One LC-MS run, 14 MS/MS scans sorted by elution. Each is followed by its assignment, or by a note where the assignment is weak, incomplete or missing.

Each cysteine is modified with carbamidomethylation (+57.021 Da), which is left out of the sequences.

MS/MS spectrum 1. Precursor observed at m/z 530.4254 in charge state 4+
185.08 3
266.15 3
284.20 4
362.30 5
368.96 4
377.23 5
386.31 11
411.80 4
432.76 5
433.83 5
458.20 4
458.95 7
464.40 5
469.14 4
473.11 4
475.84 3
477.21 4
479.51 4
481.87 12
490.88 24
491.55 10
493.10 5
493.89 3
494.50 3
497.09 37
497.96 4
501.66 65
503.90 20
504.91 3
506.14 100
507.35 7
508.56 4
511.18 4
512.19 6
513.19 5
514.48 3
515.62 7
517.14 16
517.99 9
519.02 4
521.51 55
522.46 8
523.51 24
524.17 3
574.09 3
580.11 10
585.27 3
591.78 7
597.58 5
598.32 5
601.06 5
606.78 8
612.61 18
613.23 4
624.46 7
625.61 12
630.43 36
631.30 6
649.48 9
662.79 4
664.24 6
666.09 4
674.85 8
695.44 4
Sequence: DDS[Phospho]HSAEDS[Phospho]EDEKDDHK
Probability correct: 0.70
Next best: DDSHS[Phospho]AEDS[Phospho]EDEKDDHK - 0.25
Same sequence; the site is what is uncertain.
Protein match: Nuclear ubiquitous casein and cyclin-dependent kinase substrate 1 (Nucks1, Q80XU3)
Annotation under the best match:
185.08 3 unknown
266.15 3 unknown
284.20 4 y2
362.30 5 unknown
368.96 4 unknown
377.23 5 unknown
386.31 11 y6 2+
411.80 4 unknown
432.76 5 unknown
433.83 5 unknown
458.20 4 unknown
458.95 7 unknown
464.40 5 unknown
469.14 4 unknown
473.11 4 unknown
475.84 3 unknown
477.21 4 unknown
479.51 4 unknown
481.87 12 unknown
490.88 24 unknown
491.55 10 unknown
493.10 5 unknown
493.89 3 unknown
494.50 3 unknown
497.09 37 unknown
497.96 4 unknown
501.66 65 unknown
503.90 20 b9-H3PO4 2+
504.91 3 unknown
506.14 100 parent-H3PO4 4+
507.35 7 unknown
508.56 4 unknown
511.18 4 unknown
512.19 6 unknown
513.19 5 unknown
514.48 3 unknown
515.62 7 unknown
517.14 16 b4-H2O
517.99 9 unknown
519.02 4 unknown
521.51 55 unknown
522.46 8 unknown
523.51 24 unknown
524.17 3 b5-H3PO4
574.09 3 unknown
580.11 10 b15-H3PO4 3+
585.27 3 unknown
591.78 7 unknown
597.58 5 unknown
598.32 5 unknown
601.06 5 unknown
606.78 8 unknown
612.61 18 b15 3+
613.23 4 unknown
624.46 7 unknown
625.61 12 b11-H3PO4 2+ or b16-H3PO4 3+
630.43 36 y15 3+
631.30 6 unknown
649.48 9 y10 2+
662.79 4 unknown
664.24 6 unknown
666.09 4 unknown
674.85 8 unknown
695.44 4 unknown

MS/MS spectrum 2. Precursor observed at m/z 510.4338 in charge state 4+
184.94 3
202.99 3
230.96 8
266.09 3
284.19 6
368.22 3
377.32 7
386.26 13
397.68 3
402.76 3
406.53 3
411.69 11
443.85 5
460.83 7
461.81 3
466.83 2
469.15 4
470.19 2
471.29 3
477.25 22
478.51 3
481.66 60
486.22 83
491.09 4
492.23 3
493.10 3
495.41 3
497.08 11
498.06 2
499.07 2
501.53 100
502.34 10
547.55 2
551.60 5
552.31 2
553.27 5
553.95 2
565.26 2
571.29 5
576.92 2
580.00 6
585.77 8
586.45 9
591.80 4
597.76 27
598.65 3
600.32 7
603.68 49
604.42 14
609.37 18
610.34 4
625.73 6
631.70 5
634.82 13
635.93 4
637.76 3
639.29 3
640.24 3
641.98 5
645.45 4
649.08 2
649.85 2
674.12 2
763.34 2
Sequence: DDS[Phospho]HSAEDSEDEKDDHK
Probability correct: 0.50
Next best: DDSHS[Phospho]AEDSEDEKDDHK - 0.45
Same sequence; the site is what is uncertain.
Protein match: Nuclear ubiquitous casein and cyclin-dependent kinase substrate 1 (Nucks1, Q80XU3)
Annotation under the best match:
184.94 3 unknown
202.99 3 a2
230.96 8 b2
266.09 3 unknown
284.19 6 y2
368.22 3 unknown
377.32 7 unknown
386.26 13 y6 2+
397.68 3 unknown
402.76 3 unknown
406.53 3 unknown
411.69 11 b7 2+
443.85 5 unknown
460.83 7 unknown
461.81 3 unknown
466.83 2 unknown
469.15 4 unknown
470.19 2 unknown
471.29 3 unknown
477.25 22 unknown
478.51 3 unknown
481.66 60 unknown
486.22 83 parent-H3PO4 4+
491.09 4 unknown
492.23 3 unknown
493.10 3 unknown
495.41 3 unknown
497.08 11 y4-NH3
498.06 2 y4-NH3 isotope
499.07 2 unknown
501.53 100 unknown
502.34 10 unknown
547.55 2 unknown
551.60 5 unknown
552.31 2 unknown
553.27 5 unknown
553.95 2 unknown
565.26 2 unknown
571.29 5 unknown
576.92 2 unknown
580.00 6 unknown
585.77 8 unknown
586.45 9 unknown
591.80 4 unknown
597.76 27 unknown
598.65 3 unknown
600.32 7 unknown
603.68 49 y15 3+
604.42 14 unknown
609.37 18 y10 2+
610.34 4 unknown
625.73 6 unknown
631.70 5 unknown
634.82 13 b11 2+
635.93 4 unknown
637.76 3 unknown
639.29 3 unknown
640.24 3 unknown
641.98 5 unknown
645.45 4 unknown
649.08 2 unknown
649.85 2 unknown
674.12 2 unknown
763.34 2 unknown

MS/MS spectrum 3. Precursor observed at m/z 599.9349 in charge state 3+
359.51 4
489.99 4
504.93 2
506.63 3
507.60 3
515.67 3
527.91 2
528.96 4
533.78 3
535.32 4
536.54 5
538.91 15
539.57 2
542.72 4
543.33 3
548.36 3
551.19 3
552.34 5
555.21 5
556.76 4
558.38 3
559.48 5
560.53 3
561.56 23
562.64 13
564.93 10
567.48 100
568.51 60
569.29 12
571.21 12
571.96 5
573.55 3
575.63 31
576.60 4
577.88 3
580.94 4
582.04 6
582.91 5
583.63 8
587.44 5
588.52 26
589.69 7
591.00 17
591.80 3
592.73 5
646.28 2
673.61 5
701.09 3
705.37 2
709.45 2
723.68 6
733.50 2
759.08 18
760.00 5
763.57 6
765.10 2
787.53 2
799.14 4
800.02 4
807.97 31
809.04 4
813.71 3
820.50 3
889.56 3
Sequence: unidentified

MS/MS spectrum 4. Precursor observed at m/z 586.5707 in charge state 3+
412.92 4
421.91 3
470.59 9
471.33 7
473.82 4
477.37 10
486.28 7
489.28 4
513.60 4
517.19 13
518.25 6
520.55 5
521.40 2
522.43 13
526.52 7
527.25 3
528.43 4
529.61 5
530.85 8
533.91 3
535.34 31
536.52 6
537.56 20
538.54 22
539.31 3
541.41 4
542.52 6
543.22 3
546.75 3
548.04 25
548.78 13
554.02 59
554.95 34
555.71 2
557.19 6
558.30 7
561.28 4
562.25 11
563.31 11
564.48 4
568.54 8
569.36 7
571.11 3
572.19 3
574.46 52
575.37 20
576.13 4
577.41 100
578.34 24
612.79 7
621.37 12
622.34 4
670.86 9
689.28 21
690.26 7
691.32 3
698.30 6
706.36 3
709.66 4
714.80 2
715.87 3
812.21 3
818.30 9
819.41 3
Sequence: RSS[Phospho]SAENQEGDPGTDK
Probability correct: 0.35
Next best: RS[Phospho]SSAENQEGDPGTDK - 0.30; RSSS[Phospho]AENQEGDPGTDK - 0.25
Same sequence; the site is what is uncertain.
Protein match: Histone-lysine N-methyltransferase NSD2 (Nsd2, Q8BVE8)
Annotation under the best match:
412.92 4 unknown
421.91 3 unknown
470.59 9 b8 2+
471.33 7 unknown
473.82 4 unknown
477.37 10 unknown
486.28 7 b9-H3PO4 2+
489.28 4 unknown
513.60 4 unknown
517.19 13 y5
518.25 6 unknown
520.55 5 unknown
521.40 2 unknown
522.43 13 unknown
526.52 7 unknown
527.25 3 unknown
528.43 4 unknown
529.61 5 unknown
530.85 8 y10 2+
533.91 3 unknown
535.34 31 b9 2+
536.52 6 unknown
537.56 20 unknown
538.54 22 unknown
539.31 3 unknown
541.41 4 unknown
542.52 6 unknown
543.22 3 unknown
546.75 3 unknown
548.04 25 unknown
548.78 13 unknown
554.02 59 parent-H3PO4 3+
554.95 34 unknown
555.71 2 unknown
557.19 6 unknown
558.30 7 unknown
561.28 4 unknown
562.25 11 unknown
563.31 11 unknown
564.48 4 unknown
568.54 8 unknown
569.36 7 unknown
571.11 3 unknown
572.19 3 unknown
574.46 52 unknown
575.37 20 unknown
576.13 4 unknown
577.41 100 unknown
578.34 24 unknown
612.79 7 unknown
621.37 12 b11 2+
622.34 4 unknown
670.86 9 unknown
689.28 21 y7
690.26 7 y7 isotope
691.32 3 unknown
698.30 6 unknown
706.36 3 unknown
709.66 4 unknown
714.80 2 unknown
715.87 3 unknown
812.21 3 b7
818.30 9 y8
819.41 3 y8 isotope

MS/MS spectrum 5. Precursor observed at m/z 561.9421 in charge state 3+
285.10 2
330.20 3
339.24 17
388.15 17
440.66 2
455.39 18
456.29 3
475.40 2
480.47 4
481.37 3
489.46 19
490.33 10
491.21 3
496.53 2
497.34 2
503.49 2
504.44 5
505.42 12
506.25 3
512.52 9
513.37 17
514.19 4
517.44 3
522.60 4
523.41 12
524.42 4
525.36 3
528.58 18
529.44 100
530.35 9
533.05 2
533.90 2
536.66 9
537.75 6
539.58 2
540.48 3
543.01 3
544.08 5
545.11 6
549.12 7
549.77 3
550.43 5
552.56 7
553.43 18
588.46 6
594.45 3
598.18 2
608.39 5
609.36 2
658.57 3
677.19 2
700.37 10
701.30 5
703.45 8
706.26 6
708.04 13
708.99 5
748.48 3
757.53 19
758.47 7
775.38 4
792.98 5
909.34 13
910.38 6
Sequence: RKPS[Phospho]PEPEGEVGPPK
Probability correct: 0.35
Annotation:
285.10 2 b2
330.20 3 unknown
339.24 17 b6-H3PO4 2+
388.15 17 b6 2+ or b7-H3PO4 2+
440.66 2 unknown
455.39 18 y9 2+
456.29 3 unknown
475.40 2 unknown
480.47 4 unknown
481.37 3 unknown
489.46 19 unknown
490.33 10 unknown
491.21 3 unknown
496.53 2 unknown
497.34 2 y5
503.49 2 unknown
504.44 5 unknown
505.42 12 unknown
506.25 3 unknown
512.52 9 unknown
513.37 17 b14 3+
514.19 4 unknown
517.44 3 unknown
522.60 4 unknown
523.41 12 unknown
524.42 4 unknown
525.36 3 unknown
528.58 18 unknown
529.44 100 parent-H3PO4 3+
530.35 9 unknown
533.05 2 unknown
533.90 2 unknown
536.66 9 unknown
537.75 6 unknown
539.58 2 unknown
540.48 3 unknown
543.01 3 unknown
544.08 5 unknown
545.11 6 unknown
549.12 7 b4
549.77 3 unknown
550.43 5 unknown
552.56 7 unknown
553.43 18 unknown
588.46 6 unknown
594.45 3 unknown
598.18 2 unknown
608.39 5 unknown
609.36 2 unknown
658.57 3 unknown
677.19 2 unknown
700.37 10 y13 2+
701.30 5 unknown
703.45 8 unknown
706.26 6 unknown
708.04 13 unknown
708.99 5 unknown
748.48 3 unknown
757.53 19 unknown
758.47 7 unknown
775.38 4 b6
792.98 5 unknown
909.34 13 y9
910.38 6 y9 isotope

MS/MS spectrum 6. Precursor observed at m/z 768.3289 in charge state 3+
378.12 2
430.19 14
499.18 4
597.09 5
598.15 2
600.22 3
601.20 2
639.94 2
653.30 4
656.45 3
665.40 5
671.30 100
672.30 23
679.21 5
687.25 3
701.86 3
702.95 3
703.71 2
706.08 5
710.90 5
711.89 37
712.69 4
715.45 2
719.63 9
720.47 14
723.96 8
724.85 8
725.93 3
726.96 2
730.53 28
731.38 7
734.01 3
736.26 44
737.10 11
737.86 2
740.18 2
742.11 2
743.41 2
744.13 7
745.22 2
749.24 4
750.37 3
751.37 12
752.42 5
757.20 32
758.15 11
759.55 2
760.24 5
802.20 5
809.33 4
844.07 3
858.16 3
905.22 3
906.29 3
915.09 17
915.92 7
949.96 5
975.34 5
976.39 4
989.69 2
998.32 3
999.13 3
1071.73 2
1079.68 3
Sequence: unidentified

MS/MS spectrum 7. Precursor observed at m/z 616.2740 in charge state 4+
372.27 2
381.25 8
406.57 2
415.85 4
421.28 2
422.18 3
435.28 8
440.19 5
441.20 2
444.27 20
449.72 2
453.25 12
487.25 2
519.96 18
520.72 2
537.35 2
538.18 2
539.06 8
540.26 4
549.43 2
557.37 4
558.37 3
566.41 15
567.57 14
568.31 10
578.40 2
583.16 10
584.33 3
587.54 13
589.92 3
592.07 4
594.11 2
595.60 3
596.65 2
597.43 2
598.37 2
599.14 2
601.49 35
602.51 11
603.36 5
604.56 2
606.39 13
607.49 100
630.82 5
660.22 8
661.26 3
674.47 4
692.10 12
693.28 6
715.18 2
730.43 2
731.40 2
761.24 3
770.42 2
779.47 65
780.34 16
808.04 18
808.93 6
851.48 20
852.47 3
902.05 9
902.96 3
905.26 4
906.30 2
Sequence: DKTESVTSGPLSPEGS[Phospho]PSKS[Phospho]PSK
Probability correct: 0.45
Next best: DKTESVTSGPLSPEGS[Phospho]PSKSPS[Phospho]K - 0.10; DKTESVTSGPLSPEGSPSKS[Phospho]PS[Phospho]K - 0.10; DKTESVTSGPLSPEGS[Phospho]PS[Phospho]KSPSK - 0.05
Same sequence; the site is what is uncertain.
Annotation under the best match:
372.27 2 unknown
381.25 8 unknown
406.57 2 unknown
415.85 4 unknown
421.28 2 unknown
422.18 3 unknown
435.28 8 unknown
440.19 5 unknown
441.20 2 unknown
444.27 20 unknown
449.72 2 unknown
453.25 12 b9 2+
487.25 2 unknown
519.96 18 y14 3+
520.72 2 unknown
537.35 2 unknown
538.18 2 unknown
539.06 8 y15 3+
540.26 4 unknown
549.43 2 unknown
557.37 4 unknown
558.37 3 unknown
566.41 15 unknown
567.57 14 unknown
568.31 10 unknown
578.40 2 unknown
583.16 10 unknown
584.33 3 unknown
587.54 13 unknown
589.92 3 unknown
592.07 4 unknown
594.11 2 unknown
595.60 3 unknown
596.65 2 unknown
597.43 2 unknown
598.37 2 unknown
599.14 2 unknown
601.49 35 b12 2+ or y17 3+
602.51 11 unknown
603.36 5 unknown
604.56 2 unknown
606.39 13 unknown
607.49 100 unknown
630.82 5 y11 2+
660.22 8 b6
661.26 3 b6 isotope
674.47 4 unknown
692.10 12 unknown
693.28 6 unknown
715.18 2 unknown
730.43 2 unknown
731.40 2 unknown
761.24 3 b7
770.42 2 unknown
779.47 65 y14 2+
780.34 16 unknown
808.04 18 y15 2+
808.93 6 unknown
851.48 20 y16 2+
852.47 3 unknown
902.05 9 y17 2+
902.96 3 unknown
905.26 4 unknown
906.30 2 unknown

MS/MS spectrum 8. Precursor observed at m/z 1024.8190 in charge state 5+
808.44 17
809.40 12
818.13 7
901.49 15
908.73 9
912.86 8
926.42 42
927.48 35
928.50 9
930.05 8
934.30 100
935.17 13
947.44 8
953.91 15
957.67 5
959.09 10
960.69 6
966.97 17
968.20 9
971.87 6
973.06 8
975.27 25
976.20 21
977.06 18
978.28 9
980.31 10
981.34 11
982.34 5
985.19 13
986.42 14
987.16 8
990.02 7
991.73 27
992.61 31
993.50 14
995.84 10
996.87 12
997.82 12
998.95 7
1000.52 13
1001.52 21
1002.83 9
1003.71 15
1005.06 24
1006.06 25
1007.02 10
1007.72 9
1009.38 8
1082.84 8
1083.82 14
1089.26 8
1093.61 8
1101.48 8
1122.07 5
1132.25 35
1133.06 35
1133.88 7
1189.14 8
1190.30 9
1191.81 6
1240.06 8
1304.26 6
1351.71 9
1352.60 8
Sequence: none found

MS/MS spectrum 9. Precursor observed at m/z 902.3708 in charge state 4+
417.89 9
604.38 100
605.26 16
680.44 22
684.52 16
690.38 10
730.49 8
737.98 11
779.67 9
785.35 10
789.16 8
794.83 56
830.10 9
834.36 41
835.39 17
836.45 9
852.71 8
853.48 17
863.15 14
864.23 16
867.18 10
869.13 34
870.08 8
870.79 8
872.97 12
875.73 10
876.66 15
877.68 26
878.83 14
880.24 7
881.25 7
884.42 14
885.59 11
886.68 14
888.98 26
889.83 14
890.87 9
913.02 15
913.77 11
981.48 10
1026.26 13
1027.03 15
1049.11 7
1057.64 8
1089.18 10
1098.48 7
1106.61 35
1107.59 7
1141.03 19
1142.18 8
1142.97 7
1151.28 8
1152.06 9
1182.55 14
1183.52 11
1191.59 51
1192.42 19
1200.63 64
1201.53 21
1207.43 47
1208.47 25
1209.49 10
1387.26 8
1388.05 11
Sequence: GPSSQEDESGGLEDS[Phospho]PDRGACSTPEM[Oxidation]PQFESVK
Probability correct: 0.35
Next best: GPSSQEDES[Phospho]GGLEDSPDRGACSTPEM[Oxidation]PQFESVK - 0.20; GPSS[Phospho]QEDESGGLEDSPDRGACSTPEM[Oxidation]PQFESVK - 0.15; GPS[Phospho]SQEDESGGLEDSPDRGACSTPEM[Oxidation]PQFESVK - 0.15
Same sequence; the site is what is uncertain.
Protein match: Band 4.1-like protein 1 (Epb41l1, Q9Z2H5)
Annotation under the best match:
417.89 9 y7 2+
604.38 100 y10 2+
605.26 16 unknown
680.44 22 unknown
684.52 16 unknown
690.38 10 unknown
730.49 8 unknown
737.98 11 unknown
779.67 9 unknown
785.35 10 unknown
789.16 8 unknown
794.83 56 unknown
830.10 9 unknown
834.36 41 y7
835.39 17 unknown
836.45 9 unknown
852.71 8 unknown
853.48 17 unknown
863.15 14 unknown
864.23 16 unknown
867.18 10 unknown
869.13 34 unknown
870.08 8 unknown
870.79 8 unknown
872.97 12 unknown
875.73 10 unknown
876.66 15 unknown
877.68 26 unknown
878.83 14 unknown
880.24 7 unknown
881.25 7 unknown
884.42 14 b17 2+
885.59 11 unknown
886.68 14 unknown
888.98 26 unknown
889.83 14 unknown
890.87 9 unknown
913.02 15 unknown
913.77 11 unknown
981.48 10 y8
1026.26 13 b20 2+ or y18 2+
1027.03 15 unknown
1049.11 7 unknown
1057.64 8 b21-H3PO4 2+
1089.18 10 unknown
1098.48 7 unknown
1106.61 35 b21 2+
1107.59 7 unknown
1141.03 19 b22-H2O 2+
1142.18 8 unknown
1142.97 7 unknown
1151.28 8 unknown
1152.06 9 unknown
1182.55 14 unknown
1183.52 11 unknown
1191.59 51 b23-H2O 2+
1192.42 19 unknown
1200.63 64 b23 2+
1201.53 21 unknown
1207.43 47 y10
1208.47 25 y10 isotope
1209.49 10 unknown
1387.26 8 b26 2+
1388.05 11 unknown

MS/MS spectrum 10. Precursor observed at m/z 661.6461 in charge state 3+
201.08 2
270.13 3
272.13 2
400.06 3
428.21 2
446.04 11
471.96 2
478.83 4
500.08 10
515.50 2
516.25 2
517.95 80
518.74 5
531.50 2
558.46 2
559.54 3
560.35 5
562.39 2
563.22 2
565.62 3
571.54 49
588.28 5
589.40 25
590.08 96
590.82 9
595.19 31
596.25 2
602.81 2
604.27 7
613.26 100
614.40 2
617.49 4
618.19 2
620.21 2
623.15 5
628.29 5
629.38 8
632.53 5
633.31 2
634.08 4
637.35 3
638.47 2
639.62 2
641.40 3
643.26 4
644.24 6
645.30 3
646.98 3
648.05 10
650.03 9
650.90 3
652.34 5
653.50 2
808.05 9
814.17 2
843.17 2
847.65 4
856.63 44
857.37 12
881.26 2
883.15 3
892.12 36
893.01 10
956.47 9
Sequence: no reliable match

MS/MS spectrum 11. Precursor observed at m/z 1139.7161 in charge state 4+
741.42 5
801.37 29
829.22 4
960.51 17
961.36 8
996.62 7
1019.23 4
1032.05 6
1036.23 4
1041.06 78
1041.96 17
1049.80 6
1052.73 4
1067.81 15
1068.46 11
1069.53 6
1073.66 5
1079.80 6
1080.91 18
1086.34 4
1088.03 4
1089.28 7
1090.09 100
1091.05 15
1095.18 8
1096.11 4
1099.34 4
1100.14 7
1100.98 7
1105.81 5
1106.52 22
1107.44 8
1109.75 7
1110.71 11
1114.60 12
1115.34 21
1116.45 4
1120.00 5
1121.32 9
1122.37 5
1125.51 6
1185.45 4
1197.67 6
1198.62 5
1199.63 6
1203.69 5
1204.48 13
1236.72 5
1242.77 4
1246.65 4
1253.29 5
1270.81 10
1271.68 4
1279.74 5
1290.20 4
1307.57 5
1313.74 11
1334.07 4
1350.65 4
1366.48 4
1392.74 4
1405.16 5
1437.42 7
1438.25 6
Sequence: unknown

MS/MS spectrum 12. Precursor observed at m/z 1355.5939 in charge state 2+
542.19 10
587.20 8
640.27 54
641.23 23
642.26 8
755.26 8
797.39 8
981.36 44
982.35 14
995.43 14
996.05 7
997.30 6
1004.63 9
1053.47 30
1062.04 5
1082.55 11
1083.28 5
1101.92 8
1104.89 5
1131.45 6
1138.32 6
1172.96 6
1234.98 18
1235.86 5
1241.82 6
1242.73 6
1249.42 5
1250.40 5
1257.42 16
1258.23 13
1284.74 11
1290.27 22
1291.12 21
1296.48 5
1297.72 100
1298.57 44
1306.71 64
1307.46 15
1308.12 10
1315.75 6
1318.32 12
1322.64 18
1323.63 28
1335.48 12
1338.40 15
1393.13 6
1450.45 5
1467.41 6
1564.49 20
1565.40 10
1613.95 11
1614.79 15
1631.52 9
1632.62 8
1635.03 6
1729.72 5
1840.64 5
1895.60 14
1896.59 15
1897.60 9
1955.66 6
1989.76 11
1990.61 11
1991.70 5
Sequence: GAIYSIPISEDGGGGSS[Phospho]TPEDPAEAPR
Probability correct: 0.70
Next best: GAIYSIPISEDGGGGSST[Phospho]PEDPAEAPR - 0.15; GAIYSIPISEDGGGGS[Phospho]STPEDPAEAPR - 0.10
Same sequence; the site is what is uncertain.
Protein match: Brevican core protein (Bcan, Q61361)
Annotation under the best match:
542.19 10 unknown
587.20 8 b6-H2O
640.27 54 y6
641.23 23 y6 isotope
642.26 8 unknown
755.26 8 y7
797.39 8 b8-H2O
981.36 44 y9
982.35 14 y9 isotope
995.43 14 unknown
996.05 7 unknown
997.30 6 unknown
1004.63 9 y21-H3PO4 2+ or y20 2+
1053.47 30 y21 2+
1062.04 5 unknown
1082.55 11 y10
1083.28 5 unknown
1101.92 8 unknown
1104.89 5 y23-H3PO4 2+
1131.45 6 unknown
1138.32 6 unknown
1172.96 6 unknown
1234.98 18 y24 2+
1235.86 5 unknown
1241.82 6 unknown
1242.73 6 unknown
1249.42 5 y11
1250.40 5 unknown
1257.42 16 unknown
1258.23 13 unknown
1284.74 11 unknown
1290.27 22 unknown
1291.12 21 unknown
1296.48 5 unknown
1297.72 100 unknown
1298.57 44 unknown
1306.71 64 parent-H3PO4 2+
1307.46 15 unknown
1308.12 10 unknown
1315.75 6 unknown
1318.32 12 unknown
1322.64 18 unknown
1323.63 28 unknown
1335.48 12 unknown
1338.40 15 unknown
1393.13 6 unknown
1450.45 5 y14
1467.41 6 unknown
1564.49 20 y16
1565.40 10 y16 isotope
1613.95 11 unknown
1614.79 15 unknown
1631.52 9 unknown
1632.62 8 unknown
1635.03 6 unknown
1729.72 5 b18
1840.64 5 unknown
1895.60 14 y19
1896.59 15 y19 isotope
1897.60 9 unknown
1955.66 6 b20
1989.76 11 unknown
1990.61 11 unknown
1991.70 5 unknown

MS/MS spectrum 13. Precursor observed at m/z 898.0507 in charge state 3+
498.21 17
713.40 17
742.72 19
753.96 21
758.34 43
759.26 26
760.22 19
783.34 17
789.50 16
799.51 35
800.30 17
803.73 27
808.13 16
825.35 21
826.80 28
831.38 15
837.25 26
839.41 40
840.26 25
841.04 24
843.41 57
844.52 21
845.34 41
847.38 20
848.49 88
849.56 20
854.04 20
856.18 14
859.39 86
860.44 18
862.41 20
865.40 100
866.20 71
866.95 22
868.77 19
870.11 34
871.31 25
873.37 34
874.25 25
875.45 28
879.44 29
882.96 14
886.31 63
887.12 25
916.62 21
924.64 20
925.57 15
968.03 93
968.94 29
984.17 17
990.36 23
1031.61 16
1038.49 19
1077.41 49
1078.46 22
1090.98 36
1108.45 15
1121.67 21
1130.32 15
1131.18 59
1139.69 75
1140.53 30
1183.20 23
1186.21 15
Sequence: DLWPM[Oxidation]VSPEDTQSLSFSEES[Phospho]PSK
Probability correct: 0.80
Next best: DLWPM[Oxidation]VSPEDTQSLSFSEESPS[Phospho]K - 0.15
Same sequence; the site is what is uncertain.
Protein match: Microtubule-associated protein 1A (Map1a, Q9QYR6)
Annotation under the best match:
498.21 17 y4
713.40 17 unknown
742.72 19 unknown
753.96 21 y13 2+
758.34 43 b6
759.26 26 b6 isotope
760.22 19 unknown
783.34 17 unknown
789.50 16 unknown
799.51 35 b14-H2O 2+
800.30 17 unknown
803.73 27 unknown
808.13 16 unknown
825.35 21 unknown
826.80 28 unknown
831.38 15 unknown
837.25 26 unknown
839.41 40 unknown
840.26 25 unknown
841.04 24 unknown
843.41 57 y7
844.52 21 y7 isotope
845.34 41 b7
847.38 20 unknown
848.49 88 unknown
849.56 20 unknown
854.04 20 unknown
856.18 14 unknown
859.39 86 unknown
860.44 18 unknown
862.41 20 unknown
865.40 100 parent-H3PO4 3+
866.20 71 unknown
866.95 22 unknown
868.77 19 unknown
870.11 34 unknown
871.31 25 unknown
873.37 34 unknown
874.25 25 unknown
875.45 28 unknown
879.44 29 unknown
882.96 14 unknown
886.31 63 unknown
887.12 25 unknown
916.62 21 unknown
924.64 20 y16 2+
925.57 15 unknown
968.03 93 y17 2+
968.94 29 unknown
984.17 17 unknown
990.36 23 y8
1031.61 16 unknown
1038.49 19 unknown
1077.41 49 y9
1078.46 22 y9 isotope
1090.98 36 y19 2+
1108.45 15 unknown
1121.67 21 unknown
1130.32 15 unknown
1131.18 59 unknown
1139.69 75 y20 2+
1140.53 30 unknown
1183.20 23 unknown
1186.21 15 unknown

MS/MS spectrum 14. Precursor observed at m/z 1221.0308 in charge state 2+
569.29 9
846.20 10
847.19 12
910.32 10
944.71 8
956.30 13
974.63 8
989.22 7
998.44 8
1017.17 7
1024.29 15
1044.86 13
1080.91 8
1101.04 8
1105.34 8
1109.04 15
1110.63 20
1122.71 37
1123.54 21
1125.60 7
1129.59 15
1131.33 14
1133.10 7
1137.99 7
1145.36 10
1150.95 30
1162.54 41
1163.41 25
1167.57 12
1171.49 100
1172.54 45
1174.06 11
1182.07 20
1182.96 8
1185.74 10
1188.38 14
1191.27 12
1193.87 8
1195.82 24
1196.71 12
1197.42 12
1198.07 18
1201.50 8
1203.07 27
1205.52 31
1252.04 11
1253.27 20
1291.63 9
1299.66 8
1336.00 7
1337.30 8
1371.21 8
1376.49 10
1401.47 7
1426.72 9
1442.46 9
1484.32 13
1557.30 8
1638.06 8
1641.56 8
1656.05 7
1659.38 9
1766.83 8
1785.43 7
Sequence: not identified

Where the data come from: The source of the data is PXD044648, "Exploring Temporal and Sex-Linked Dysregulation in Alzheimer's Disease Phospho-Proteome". The sample derives from Mus musculus. Hippocampus lysed in 2% SDS with protease/phosphatase inhibitors, FASP digestion with LysC/trypsin, C18 desalting, TiO2 phosphopeptide enrichment; 300 ng injected, randomized; NanoAcquity UPLC with Orbitrap Elite LC-MS/MS. Recorded for this sample: material: hippocampus; time: 9 months of age; extract: TiO2-enriched phosphopeptides. Enzyme used for proteolysis: trypsin. Acquisition: CID on LTQ Orbitrap Elite. The fragment scans are low resolution (about ±0.5 m/z).